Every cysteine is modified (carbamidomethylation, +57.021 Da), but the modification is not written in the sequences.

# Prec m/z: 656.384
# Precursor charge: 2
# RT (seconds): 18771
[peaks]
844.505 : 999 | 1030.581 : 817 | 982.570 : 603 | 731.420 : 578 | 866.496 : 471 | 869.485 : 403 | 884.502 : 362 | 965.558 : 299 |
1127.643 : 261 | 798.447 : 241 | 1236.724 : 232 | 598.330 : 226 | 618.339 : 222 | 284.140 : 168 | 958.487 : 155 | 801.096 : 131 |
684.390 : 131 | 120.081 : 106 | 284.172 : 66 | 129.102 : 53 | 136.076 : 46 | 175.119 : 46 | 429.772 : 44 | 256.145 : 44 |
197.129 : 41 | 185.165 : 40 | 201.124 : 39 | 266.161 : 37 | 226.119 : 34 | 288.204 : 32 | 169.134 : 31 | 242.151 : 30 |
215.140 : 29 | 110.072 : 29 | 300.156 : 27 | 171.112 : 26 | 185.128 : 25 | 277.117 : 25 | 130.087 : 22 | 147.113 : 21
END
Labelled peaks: 175.12 -> y1 +R, 288.20 -> y2 +L, 618.34 -> y5 +SGW, 731.42 -> y6 +L, 844.51 -> y7 +I, 1030.58 -> y8 +W, 1127.64 -> y9 +P, 185.13 -> b2 +LA, 201.12 -> int. LS, 256.15 -> int. PW-CO, 284.14 -> int. PW
Peptide call: LAPWILSGWLR (99%)
Modified residues: none
Explained intensity: 45%
Bond coverage: 7 of 10
Source protein: ATPase, AAA family protein (BN1205_046770, V4ZGI0)
Position in protein: 971-981
Order not shown by the fragments: L1-A2, S7-W9

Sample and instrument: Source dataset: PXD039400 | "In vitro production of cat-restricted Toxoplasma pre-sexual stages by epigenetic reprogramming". Species in the dataset: Homo sapiens and Toxoplasma gondii RH. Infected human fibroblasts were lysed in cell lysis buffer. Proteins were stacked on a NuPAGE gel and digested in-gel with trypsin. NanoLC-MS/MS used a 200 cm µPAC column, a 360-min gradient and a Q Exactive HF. Enzyme: trypsin. Note that the instrument was Q Exactive HF.